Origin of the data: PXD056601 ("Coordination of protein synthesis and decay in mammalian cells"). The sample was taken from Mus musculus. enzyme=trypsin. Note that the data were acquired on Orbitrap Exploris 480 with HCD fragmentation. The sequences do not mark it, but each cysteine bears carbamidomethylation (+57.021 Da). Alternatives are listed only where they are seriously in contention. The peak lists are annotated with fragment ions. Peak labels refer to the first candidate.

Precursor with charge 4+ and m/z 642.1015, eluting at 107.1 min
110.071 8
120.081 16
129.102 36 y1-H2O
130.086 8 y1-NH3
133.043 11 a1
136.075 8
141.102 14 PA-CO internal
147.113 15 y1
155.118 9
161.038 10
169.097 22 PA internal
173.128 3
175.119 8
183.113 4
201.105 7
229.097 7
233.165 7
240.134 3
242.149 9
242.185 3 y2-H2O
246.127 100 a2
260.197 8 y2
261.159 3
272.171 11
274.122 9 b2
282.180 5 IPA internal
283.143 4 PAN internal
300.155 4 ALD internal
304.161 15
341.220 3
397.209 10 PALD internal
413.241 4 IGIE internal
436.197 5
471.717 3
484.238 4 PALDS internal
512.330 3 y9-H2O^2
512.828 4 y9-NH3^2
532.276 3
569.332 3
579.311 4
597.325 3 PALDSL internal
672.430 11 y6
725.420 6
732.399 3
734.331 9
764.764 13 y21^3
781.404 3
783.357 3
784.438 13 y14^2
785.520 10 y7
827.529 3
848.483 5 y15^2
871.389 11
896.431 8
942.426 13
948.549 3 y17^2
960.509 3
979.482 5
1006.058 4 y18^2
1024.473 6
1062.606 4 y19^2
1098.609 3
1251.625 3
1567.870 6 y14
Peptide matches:
1) CIPALDSLKPANEDQKIGIEIIK [90%]
Modified residues: only the fixed ones | Formula: C113H193N29O36S | Calculated mass: 2564.3884 Da | Source protein: 60 kDa heat shock protein, mitochondrial (Hspd1, P63038) | Taxon: Mus musculus | Order not shown by the fragments: C1-I2, P3-A4, S7-L8, P10-K16, G18-I21